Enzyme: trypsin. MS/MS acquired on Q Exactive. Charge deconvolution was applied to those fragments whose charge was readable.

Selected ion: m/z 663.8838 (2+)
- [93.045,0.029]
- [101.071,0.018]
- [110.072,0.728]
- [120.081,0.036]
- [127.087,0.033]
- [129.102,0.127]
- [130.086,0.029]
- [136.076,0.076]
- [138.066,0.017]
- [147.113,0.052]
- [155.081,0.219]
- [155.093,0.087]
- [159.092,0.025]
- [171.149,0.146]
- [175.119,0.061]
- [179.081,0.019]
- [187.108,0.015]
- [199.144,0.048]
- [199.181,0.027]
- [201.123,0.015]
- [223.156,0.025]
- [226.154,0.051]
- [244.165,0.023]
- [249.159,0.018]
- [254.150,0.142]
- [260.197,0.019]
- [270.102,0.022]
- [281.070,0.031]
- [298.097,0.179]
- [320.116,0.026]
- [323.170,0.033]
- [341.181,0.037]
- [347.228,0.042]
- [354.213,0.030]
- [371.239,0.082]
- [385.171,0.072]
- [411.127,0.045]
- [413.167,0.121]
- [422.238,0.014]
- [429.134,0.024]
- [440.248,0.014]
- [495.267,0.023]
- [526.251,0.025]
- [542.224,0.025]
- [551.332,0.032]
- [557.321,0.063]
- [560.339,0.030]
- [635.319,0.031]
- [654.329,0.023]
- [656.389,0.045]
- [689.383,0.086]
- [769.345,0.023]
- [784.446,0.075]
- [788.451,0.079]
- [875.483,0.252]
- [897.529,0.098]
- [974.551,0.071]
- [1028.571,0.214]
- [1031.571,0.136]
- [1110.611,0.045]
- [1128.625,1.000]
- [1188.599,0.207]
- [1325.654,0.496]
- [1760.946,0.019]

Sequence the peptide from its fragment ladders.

A precursor at m/z 663.8838 with charge 2+ means a neutral mass of 1325.753 Da.

y-ion ladder, read starting at the C-terminus, from H2O plus a proton (19.018):
y1 147.113: +128.095 = K
y2 260.197: +113.084 = L/I
y3 347.228: +87.031 = S
y5 560.339: +213.111 = maybe G + R, or N + V; order not shown
y6 689.383: +129.044 = E
y7 788.451: +99.068 = V
y8 875.483: +87.032 = S
y9 974.551: +99.068 = V
y10 1031.571: +57.020 = G
y11 1128.625: +97.054 = P
Going from the last y ion to the whole peptide (MH+): 198.14 = a gap consistent with V + V

Result: <198.14>PGVSVE<213.111>SLK, incomplete where a mass is shown. I and L are not distinguished.

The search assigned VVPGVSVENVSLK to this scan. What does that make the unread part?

198.14: VV, 198.137 by calculation
213.111: NV, 213.111 by calculation
The whole peptide comes to 1325.755 Da, against 1325.753 measured.

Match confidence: high, 99%
Fragment assignments: [(147.113, "y1"), (260.197, "y2"), (347.228, "y3"), (560.339, "y5"), (689.383, "y6"), (788.451, "y7"), (875.483, "y8"), (974.551, "y9"), (1031.571, "y10"), (1128.625, "y11"), (199.144, "b2"), (129.102, "y1-H2O"), (130.086, "y1-NH3"), (1110.611, "y11-H2O"), (171.149, "a2"), (254.150, "internal VPG"), (341.181, "internal PGVS"), (440.248, "internal PGVSV")]